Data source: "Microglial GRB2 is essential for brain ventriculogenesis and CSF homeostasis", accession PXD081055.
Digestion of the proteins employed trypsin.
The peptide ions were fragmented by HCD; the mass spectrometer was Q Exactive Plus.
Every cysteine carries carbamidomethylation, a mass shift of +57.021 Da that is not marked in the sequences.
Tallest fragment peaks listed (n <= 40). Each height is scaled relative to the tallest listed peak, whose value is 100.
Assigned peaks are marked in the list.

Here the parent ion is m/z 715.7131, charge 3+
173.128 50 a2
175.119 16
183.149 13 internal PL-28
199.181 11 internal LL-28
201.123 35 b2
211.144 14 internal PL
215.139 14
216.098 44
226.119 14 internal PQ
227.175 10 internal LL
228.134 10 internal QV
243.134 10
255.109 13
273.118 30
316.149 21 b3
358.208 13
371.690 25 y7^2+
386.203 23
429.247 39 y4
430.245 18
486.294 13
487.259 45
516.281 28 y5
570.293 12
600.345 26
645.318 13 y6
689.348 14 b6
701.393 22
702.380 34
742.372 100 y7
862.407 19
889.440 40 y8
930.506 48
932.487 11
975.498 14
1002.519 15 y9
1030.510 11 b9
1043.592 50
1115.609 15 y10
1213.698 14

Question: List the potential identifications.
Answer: SLDPLYNQVLLFPESPQGK
Posterior probability: 99%

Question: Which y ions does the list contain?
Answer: y4, y5, y6, y7, y8, y9 and y10.